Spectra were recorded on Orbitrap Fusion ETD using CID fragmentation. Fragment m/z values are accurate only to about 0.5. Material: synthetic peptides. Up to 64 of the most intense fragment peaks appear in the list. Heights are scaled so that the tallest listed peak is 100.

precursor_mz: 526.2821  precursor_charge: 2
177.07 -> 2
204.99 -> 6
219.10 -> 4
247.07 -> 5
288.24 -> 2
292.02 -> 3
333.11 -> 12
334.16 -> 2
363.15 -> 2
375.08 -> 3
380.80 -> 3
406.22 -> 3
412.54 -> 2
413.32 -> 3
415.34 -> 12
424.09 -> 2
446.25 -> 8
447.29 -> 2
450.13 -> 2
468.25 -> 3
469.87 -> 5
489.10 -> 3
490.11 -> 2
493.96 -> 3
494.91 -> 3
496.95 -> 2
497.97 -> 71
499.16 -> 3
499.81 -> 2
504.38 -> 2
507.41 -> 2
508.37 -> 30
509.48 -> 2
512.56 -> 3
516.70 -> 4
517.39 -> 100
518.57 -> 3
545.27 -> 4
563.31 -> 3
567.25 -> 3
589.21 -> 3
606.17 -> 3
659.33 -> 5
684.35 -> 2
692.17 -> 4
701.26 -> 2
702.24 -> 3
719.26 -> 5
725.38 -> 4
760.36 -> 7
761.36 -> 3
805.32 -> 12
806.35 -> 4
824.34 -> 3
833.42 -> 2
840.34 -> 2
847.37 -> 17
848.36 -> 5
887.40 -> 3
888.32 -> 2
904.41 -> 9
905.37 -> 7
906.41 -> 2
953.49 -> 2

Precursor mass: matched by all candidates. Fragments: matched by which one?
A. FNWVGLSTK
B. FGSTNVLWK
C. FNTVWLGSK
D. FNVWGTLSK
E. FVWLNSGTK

B - FGSTNVLWK. Matched b and y ion counts: 2 for A, 15 for B, 4 for C, 2 for D and 4 for E.

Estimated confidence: secure
Peak assignments:
517.39 → precursor-H2O++
847.37 → y7+
415.34 → y7-H2O++
333.11 → y2+
904.41 → y8+
446.25 → y3+
905.37 → b8+
760.36 → y6+
204.99 → b2+
659.33 → y5+
848.36 → y7+ isotope
719.26 → b7+
545.27 → y4+
702.24 → b7-NH3+
489.10 → b5-H2O+
292.02 → b3+
761.36 → y6+ isotope
589.21 → b6-NH3+
375.08 → b4-H2O+
606.17 → b6+
701.26 → b7-H2O+
177.07 → a2+
906.41 → b8+ isotope
447.29 → y3+ isotope